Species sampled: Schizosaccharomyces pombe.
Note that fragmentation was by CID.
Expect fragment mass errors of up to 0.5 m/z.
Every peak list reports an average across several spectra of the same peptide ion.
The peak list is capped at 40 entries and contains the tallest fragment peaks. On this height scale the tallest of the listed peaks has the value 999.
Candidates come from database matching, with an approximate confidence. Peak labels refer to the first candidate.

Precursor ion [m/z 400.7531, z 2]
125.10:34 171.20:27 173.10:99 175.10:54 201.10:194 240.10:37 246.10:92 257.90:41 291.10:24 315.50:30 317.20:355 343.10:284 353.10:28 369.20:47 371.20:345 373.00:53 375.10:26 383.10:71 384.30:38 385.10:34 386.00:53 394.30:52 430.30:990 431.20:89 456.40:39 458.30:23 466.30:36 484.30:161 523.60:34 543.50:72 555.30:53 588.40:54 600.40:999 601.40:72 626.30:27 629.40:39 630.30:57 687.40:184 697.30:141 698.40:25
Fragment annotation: 175.10 = y1 +R, 246.10 = y2 +A, 317.20 = y3 +A, 430.30 = y4 +L, 600.40 = y6 +GI, 687.40 = y7 +S, 201.10 = b2 +LS, 371.20 = b4 +GI, 484.30 = b5 +L, 555.30 = b6 +A, 626.30 = b7 +A, 240.10 = b3-18, 466.30 = b5-18, 173.10 = a2, 431.20 = y4+i, 601.40 = y6+i
Call: LSGILAAR
Chance of being right: 99%
PTMs: none | Monoisotopic mass: 799.4916 Da | Explained intensity: 74% | Bonds covered: 6 of 7 | Protein match: Probable acetolactate synthase small subunit (SPBC14C8.04, O60086) | Protein positions: 87-94 | Taxon: Schizosaccharomyces pombe